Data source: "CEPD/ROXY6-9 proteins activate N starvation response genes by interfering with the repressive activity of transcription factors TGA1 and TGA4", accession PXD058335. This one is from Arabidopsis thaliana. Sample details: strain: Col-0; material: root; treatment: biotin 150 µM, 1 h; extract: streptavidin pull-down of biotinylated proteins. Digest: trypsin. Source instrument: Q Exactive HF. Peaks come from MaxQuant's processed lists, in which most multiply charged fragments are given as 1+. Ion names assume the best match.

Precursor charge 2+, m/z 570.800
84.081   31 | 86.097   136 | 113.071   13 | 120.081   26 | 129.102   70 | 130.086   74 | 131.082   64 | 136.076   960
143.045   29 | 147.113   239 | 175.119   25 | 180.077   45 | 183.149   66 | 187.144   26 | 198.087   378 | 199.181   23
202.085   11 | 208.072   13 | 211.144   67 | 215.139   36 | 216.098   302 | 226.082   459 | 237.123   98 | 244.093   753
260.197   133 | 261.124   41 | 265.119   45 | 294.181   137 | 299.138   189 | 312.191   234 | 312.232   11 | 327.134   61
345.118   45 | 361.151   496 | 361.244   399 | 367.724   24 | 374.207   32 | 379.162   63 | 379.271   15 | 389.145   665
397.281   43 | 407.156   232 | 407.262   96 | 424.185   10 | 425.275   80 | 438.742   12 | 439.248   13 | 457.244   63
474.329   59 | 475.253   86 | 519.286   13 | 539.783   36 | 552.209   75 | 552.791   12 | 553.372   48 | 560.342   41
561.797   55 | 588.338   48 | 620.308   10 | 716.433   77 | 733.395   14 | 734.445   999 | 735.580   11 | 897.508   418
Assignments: 734.445 -> y6 | 136.076 -> imm Y | 244.093 -> b3 | 389.145 -> b4-H2O | 226.082 -> b3-H2O | 897.508 -> y7 | 361.244 -> y3 | 216.098 -> a3 | 147.113 -> y1 | 312.191 -> int. PIT | 407.156 -> b4 | 299.138 -> int. YY-CO | 294.181 -> int. PIT-H2O | 86.097 -> imm L/I | 260.197 -> y2 | 237.123 -> int. TY-CO | 475.253 -> int. YPIT | 425.275 -> int. PITI | 716.433 -> y6-H2O | 552.209 -> b5-H2O | 130.086 -> y1-NH3 | 129.102 -> y1-H2O | 211.144 -> int. PI | 183.149 -> int. PI-CO | 379.162 -> a4 | 327.134 -> int. YY | 474.329 -> y4 | 561.797 -> precursor-H2O++ | 553.372 -> y5-H2O | 265.119 -> int. TY | 261.124 -> int. YP | 215.139 -> int. IT | 374.207 -> int. YPI | 84.081 -> imm K-NH3 | 143.045 -> b2 | 187.144 -> int. IT-CO | 367.724 -> y6++ | 519.286 -> y9-H2O++ | 424.185 -> int. YYP
Leading candidate: [Formyl]-GGTYYPITIK (high)
Mods: formylation on the N-terminus
Molecular formula: C54H81N11O16
Bond coverage: 7 of 9
Residues whose order the peaks leave open: G1-G2, Y5-P6